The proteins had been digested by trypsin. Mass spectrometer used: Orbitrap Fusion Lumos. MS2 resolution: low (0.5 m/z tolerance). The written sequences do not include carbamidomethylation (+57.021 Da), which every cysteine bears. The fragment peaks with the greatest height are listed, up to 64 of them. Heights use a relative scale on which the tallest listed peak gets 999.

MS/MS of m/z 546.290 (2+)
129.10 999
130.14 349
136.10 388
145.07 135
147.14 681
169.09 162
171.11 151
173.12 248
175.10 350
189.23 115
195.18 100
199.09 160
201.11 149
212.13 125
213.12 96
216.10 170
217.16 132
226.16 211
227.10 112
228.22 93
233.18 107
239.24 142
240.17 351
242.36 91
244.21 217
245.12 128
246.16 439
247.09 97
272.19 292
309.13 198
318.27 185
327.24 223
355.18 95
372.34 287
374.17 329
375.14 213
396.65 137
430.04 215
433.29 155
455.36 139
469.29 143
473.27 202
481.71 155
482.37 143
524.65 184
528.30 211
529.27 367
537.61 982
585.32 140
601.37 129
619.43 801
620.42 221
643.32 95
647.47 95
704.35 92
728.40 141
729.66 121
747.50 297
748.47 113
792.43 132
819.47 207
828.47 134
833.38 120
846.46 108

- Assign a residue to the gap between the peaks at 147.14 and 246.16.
  The interval measures 99.02 and matches valine (V), residue mass 99.07.

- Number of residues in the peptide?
  9 residues in total.

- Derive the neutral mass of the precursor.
  1090.565 Da, obtained as 2 × (m/z − 1.00728).

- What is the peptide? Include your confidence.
  ESQKPFEVK
Probability: 99%
Next best: none

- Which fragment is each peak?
  147.14  y(1)
246.16  y(2)
619.43  y(5)
747.50  y(6)
374.17  y(6)²⁺
217.16  b(2)
473.27  b(4)
846.46  b(7)
129.10  y(1)-H2O
601.37  y(5)-H2O
199.09  b(2)-H2O
327.24  b(3)-H2O
828.47  b(7)-H2O
537.61  prec-H2O²⁺
620.42  y(5) M+1
748.47  y(6) M+1

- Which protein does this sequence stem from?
  Isoform 2 of NADH dehydrogenase [ubiquinone] flavoprotein 3, mitochondrial (NDUFV3, P56181-2), residues 280 to 288.

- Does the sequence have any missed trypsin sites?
  None present.

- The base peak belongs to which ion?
  The ion y(1)-H2O gives the peak at m/z 129.10; it corresponds to the last residue (K), charge 1+ after loss of water.